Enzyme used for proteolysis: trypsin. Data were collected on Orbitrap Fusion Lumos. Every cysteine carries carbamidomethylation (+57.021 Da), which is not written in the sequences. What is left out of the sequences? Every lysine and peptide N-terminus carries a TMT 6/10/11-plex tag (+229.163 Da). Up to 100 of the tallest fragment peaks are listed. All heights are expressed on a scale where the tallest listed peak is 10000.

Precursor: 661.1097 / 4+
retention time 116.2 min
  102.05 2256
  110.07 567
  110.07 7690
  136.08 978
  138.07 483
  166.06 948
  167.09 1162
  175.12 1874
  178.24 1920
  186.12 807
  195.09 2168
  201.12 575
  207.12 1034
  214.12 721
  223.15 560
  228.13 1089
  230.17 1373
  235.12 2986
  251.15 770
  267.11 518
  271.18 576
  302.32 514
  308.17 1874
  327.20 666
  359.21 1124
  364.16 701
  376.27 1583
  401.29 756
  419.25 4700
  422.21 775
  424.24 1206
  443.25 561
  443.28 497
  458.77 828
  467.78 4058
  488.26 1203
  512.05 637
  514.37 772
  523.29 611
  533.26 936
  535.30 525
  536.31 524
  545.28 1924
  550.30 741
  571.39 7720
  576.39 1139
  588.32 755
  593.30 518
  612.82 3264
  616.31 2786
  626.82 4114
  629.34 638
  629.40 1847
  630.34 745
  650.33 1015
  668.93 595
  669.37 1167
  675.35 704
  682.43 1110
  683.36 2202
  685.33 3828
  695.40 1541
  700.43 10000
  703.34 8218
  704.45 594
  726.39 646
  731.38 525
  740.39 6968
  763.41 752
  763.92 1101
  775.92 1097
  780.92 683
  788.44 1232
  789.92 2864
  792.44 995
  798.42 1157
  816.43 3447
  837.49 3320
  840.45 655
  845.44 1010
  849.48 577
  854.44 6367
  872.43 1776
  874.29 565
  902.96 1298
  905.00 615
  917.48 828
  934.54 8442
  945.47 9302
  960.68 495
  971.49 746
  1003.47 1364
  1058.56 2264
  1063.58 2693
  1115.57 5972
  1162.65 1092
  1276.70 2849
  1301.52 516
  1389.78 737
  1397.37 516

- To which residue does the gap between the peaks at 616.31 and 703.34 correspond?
  The gap comes to 87.03. The residue that fits is serine (S), residue mass 87.03.

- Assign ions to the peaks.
  - 175.12: y1 +R
- 401.29: y3 +LL
- 514.37: y4 +L
- 571.39: y5 +G
- 700.43: y6 +E
- 837.49: y7 +H
- 419.25: y7^2
- 934.54: y8 +P
- 467.78: y8^2
- 1063.58: y9 +E
- 1162.65: y10 +V
- 1276.70: y11 +N
- 1389.78: y12 +L
- 695.40: y12^2
- 763.92: y13^2 +H
- 792.44: y14^2 +G
- 359.21: b1 +E
- 488.26: b2 +E
- 545.28: b3 +G
- 616.31: b4 +A
- 703.34: b5 +S
- 816.43: b6 +L
- 945.47: b7 +E
- 1058.56: b8 +L
- 1115.57: b9 +G
- 626.82: b10^2 +H
- 683.36: b11^2 +L
- 740.39: b12^2 +N
- 789.92: b13^2 +V
- 854.44: b14^2 +E
- 902.96: b15^2 +P
- 971.49: b16^2 +H
- 271.18: y2-17
- 682.43: y6-18
- 458.77: y8-18^2
- 523.29: y9-18^2
- 630.34: y11-17^2
- 685.33: b5-18
- 798.42: b6-18
- 731.38: b12-18^2
- 780.92: b13-18^2
- 845.44: b14-18^2
- 588.32: a4
- 675.35: a5
- 788.44: a6
- 917.48: a7
- 167.09: internal-GH-28
- 186.12: internal-NV-28
- 195.09: internal-GH
- 201.12: internal-SL
- 207.12: internal-PH-28
- 214.12: internal-NV
- 223.15: internal-HL-28
- 228.13: internal-LN
- 235.12: internal-PH
- 251.15: internal-HL
- 267.11: internal-HE
- 308.17: internal-LGH
- 327.20: internal-LNV
- 364.16: internal-EPH
- 422.21: internal-GHLN
- 443.25: internal-SLEL
- 102.05: imm(E)
- 110.07: imm(H)
- 230.17: tag ion

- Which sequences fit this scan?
  EEGASLELGHLNVEPHEGLLLR
Probability correct: 99%